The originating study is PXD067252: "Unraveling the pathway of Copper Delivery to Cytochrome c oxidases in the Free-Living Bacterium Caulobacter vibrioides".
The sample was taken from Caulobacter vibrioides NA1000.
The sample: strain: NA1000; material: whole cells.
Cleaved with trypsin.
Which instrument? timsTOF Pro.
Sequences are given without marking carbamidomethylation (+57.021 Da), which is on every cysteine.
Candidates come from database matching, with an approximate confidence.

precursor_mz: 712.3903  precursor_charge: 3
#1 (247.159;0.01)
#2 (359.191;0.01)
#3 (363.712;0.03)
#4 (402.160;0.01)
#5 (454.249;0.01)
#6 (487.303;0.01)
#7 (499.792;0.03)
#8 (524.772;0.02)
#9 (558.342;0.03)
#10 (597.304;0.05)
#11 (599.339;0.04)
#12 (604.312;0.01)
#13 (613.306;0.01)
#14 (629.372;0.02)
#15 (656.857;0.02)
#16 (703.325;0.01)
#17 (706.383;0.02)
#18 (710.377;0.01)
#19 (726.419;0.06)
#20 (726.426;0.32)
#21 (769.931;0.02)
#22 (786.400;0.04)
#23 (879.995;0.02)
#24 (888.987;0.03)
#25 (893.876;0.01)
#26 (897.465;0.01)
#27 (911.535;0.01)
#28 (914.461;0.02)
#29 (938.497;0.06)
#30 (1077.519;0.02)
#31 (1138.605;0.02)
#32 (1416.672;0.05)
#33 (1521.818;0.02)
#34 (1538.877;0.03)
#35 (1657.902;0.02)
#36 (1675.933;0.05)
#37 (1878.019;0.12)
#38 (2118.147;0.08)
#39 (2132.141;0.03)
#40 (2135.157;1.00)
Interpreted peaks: {"b4": 359.191, "y8++": 363.712, "int. DQAS": 402.160, "y5": 487.303, "y11++": 499.792, "b10-H2O++": 524.772, "y6": 558.342, "b6": 597.304, "y13++": 599.339, "b12-NH3++": 604.312, "y7": 629.372, "y14++": 656.857, "p-H2O+++": 706.383, "b7": 710.377, "y8": 726.426, "y16++": 769.931, "y18-H2O++": 879.995, "y18++": 888.987, "y10": 911.535, "b9": 938.497, "y16-NH3": 1521.818, "y16": 1538.877, "y17-H2O": 1657.902, "y17": 1675.933, "y19": 1878.019, "p": 2135.157}
Ranked matches: {"SGLTTHILDQASGKPAAGVGVR": "secure"}
Formula: C91H155N29O30
Calculated mass: 2134.1495 Da
Intensity explained: 84%
Backbone bonds with an ion: 13 of 21
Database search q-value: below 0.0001
Source protein: 5-hydroxyisourate hydrolase (CC_2620, Q9A545)
Residues: 2-23
Protein's organism: Caulobacter vibrioides
Measured neutral mass: 2134.149 Da
Residues the ladder does not order: S1-L3, Q10-A11, G13-K14, G18-R22